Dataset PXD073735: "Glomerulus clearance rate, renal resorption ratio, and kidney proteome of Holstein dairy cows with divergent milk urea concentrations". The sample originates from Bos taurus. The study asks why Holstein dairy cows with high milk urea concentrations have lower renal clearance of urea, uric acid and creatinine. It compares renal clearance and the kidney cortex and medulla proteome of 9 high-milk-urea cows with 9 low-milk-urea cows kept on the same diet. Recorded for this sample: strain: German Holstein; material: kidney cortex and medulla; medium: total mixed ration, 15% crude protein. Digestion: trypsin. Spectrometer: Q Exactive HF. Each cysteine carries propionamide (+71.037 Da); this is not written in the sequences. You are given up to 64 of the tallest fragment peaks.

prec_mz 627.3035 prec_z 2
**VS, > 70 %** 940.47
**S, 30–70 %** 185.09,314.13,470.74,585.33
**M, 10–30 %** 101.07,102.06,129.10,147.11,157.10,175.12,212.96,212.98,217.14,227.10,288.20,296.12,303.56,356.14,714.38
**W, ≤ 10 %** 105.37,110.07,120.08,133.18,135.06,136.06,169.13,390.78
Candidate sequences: {"SPEPEEPAELR": "99%"}
Formula: C53H84N14O21
Theoretical neutral mass: 1252.5935 Da
Precursor error: -0.9 ppm
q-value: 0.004
Source protein: Cadherin-16 (CDH16, Q5E9G7)
Protein positions: 379-389
Protein's organism: Bos taurus
Precursor neutral mass: 1252.592 Da
Order not fixed by the main ion series: S1-P2, P4-E5, P7-E9
Ions assigned: 102.06 -> E immonium, 157.10 -> a2, 175.12 -> y1, 185.09 -> b2, 227.10 -> PE internal, 288.20 -> y2, 296.12 -> b3-H2O, 314.13 -> b3, 356.14 -> EPE internal, 470.74 -> y8++, 585.33 -> y5, 714.38 -> y6, 940.47 -> y8